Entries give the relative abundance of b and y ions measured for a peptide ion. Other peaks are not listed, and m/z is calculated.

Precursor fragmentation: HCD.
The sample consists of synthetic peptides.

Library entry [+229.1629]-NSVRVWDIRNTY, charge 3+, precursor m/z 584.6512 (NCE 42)
1199.67 / 20 b(8)
1086.59 / 30 b(7)
1066.53 / 60 y(8)
971.56 / 20 b(6)
967.46 / 100 y(7)
781.38 / 130 y(6)
704.87 / 20 y(11)^2
666.36 / 689 y(5)
661.35 / 20 y(10)^2
600.34 / 70 b(8)^2
553.27 / 50 y(4)
543.80 / 999 b(7)^2
530.31 / 230 b(3)
486.28 / 80 b(6)^2
431.25 / 380 b(2)
393.25 / 30 b(5)^2
344.21 / 160 b(1)
343.71 / 150 b(4)^2
283.13 / 40 y(2)
182.08 / 110 y(1)

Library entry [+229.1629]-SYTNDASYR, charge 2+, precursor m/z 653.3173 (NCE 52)
881.42 / 20 b(6)
826.37 / 20 y(7)
810.38 / 350 b(5)
725.32 / 20 y(6)
695.36 / 140 b(4)
611.28 / 30 y(5)
581.31 / 200 b(3)
496.25 / 509 y(4)
480.27 / 380 b(2)
425.21 / 80 y(3)
338.18 / 160 y(2)
317.20 / 609 b(1)
175.12 / 999 y(1)

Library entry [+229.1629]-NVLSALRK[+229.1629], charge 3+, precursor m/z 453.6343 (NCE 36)
1015.68 / 30 y(7)
916.61 / 100 y(6)
827.52 / 150 b(6)
803.53 / 120 y(5)
716.50 / 30 y(4)
714.43 / 460 b(5)
643.40 / 539 b(4)
556.37 / 410 b(3)
532.38 / 20 y(2)
508.34 / 220 y(7)^2
492.31 / 190 b(7)^2
458.81 / 150 y(6)^2
443.28 / 999 b(2)
402.27 / 80 y(5)^2
376.28 / 739 y(1)
358.75 / 60 y(4)^2
344.21 / 430 b(1)
323.23 / 30 y(3)^2
266.69 / 50 y(2)^2

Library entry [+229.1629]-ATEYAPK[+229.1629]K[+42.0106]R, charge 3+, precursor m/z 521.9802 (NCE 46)
1033.64 / 60 y(6)
870.57 / 70 y(5)
799.54 / 190 y(4)
765.40 / 210 b(5)
694.36 / 380 b(4)
632.37 / 90 y(8)^2
610.36 / 60 b(7)^2
581.84 / 30 y(7)^2
531.30 / 999 b(3)
517.32 / 110 y(6)^2
435.79 / 50 y(5)^2
402.26 / 320 b(2)
400.27 / 170 y(4)^2
345.22 / 60 y(2)
301.21 / 310 b(1)
175.12 / 659 y(1)

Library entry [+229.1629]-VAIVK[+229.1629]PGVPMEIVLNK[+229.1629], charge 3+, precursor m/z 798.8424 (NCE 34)
1425.83 / 140 y(11)
1222.83 / 90 b(8)
1172.69 / 450 y(8)
1075.64 / 50 y(7)
1033.64 / 110 y(15)^2
998.13 / 60 y(14)^2
969.69 / 80 b(5)
953.10 / 40 b(14)^2
944.60 / 40 y(6)
941.58 / 90 y(13)^2
896.56 / 140 b(13)^2
892.05 / 90 y(12)^2
847.03 / 190 b(12)^2
815.56 / 160 y(5)
790.49 / 250 b(11)^2
725.96 / 60 b(10)^2
702.47 / 180 y(4)
612.43 / 480 b(4)
611.92 / 999 b(8)^2
603.40 / 280 y(3)
586.85 / 70 y(8)^2
562.38 / 280 b(7)^2
513.36 / 150 b(3)
490.32 / 200 y(2)
485.35 / 460 b(5)^2
400.28 / 150 b(2)
376.28 / 140 y(1)
329.24 / 160 b(1)

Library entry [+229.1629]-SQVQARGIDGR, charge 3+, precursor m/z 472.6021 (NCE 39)
956.55 / 10 b(7)
743.42 / 30 b(5)
672.39 / 60 b(4)
621.34 / 100 b(10)^2
592.83 / 909 b(9)^2
550.30 / 20 y(10)^2
544.33 / 180 b(3)
535.32 / 40 b(8)^2
517.27 / 160 y(5)
486.27 / 20 y(9)^2
478.78 / 40 b(7)^2
460.25 / 20 y(4)
450.27 / 70 b(6)^2
445.26 / 270 b(2)
372.71 / 20 y(7)^2
347.17 / 40 y(3)
337.19 / 10 y(6)^2
317.20 / 40 b(1)
232.14 / 999 y(2)
175.12 / 120 y(1)

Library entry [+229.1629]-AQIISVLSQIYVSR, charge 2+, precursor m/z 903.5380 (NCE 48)
1264.73 / 40 y(11)
1151.64 / 30 y(10)
1041.65 / 30 b(8)
965.54 / 30 y(8)
954.62 / 50 b(7)
852.46 / 30 y(7)
841.53 / 120 b(6)
765.43 / 40 y(6)
742.47 / 300 b(5)
655.43 / 210 b(4)
637.37 / 50 y(5)
542.35 / 410 b(3)
524.28 / 90 y(4)
429.27 / 999 b(2)
361.22 / 50 y(3)
301.21 / 719 b(1)
262.15 / 100 y(2)
175.12 / 340 y(1)